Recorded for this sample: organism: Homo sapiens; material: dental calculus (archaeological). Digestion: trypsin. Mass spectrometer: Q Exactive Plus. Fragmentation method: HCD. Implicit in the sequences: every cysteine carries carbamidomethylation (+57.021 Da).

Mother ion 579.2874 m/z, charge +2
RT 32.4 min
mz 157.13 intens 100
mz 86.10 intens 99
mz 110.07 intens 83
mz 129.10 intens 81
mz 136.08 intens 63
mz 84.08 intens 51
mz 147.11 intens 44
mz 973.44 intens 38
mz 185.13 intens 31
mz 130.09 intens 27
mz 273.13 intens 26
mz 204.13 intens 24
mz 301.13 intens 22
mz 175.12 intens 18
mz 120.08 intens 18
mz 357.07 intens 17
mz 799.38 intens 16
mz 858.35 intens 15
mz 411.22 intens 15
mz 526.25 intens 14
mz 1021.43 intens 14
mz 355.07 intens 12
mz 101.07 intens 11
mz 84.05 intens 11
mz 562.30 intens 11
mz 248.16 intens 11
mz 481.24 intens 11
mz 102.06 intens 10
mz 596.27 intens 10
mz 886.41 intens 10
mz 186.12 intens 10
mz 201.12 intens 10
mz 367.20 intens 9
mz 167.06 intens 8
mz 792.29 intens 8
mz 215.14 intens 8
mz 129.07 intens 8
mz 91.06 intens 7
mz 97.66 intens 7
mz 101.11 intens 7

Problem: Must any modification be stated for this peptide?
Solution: No, none.

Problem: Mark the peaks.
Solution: 147.11 y1 +K; 248.16 y2 +T; 411.22 y3 +Y; 526.25 y4 +D; 799.38 y7 +SSV; 886.41 y8 +S; 973.44 y9 +S; 185.13 b2 +AI; 129.10 y1-H2O; 130.09 y1-NH3; 157.13 a2; 201.12 internal-IS; 84.08 imm. K-NH3; 86.10 imm. L/I; 101.11 imm. K; 136.08 imm. Y

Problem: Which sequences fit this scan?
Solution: {"AISSSSVDYTK": "99%"}

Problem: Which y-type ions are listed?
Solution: y1, y2, y3, y4, y7, y8 and y9.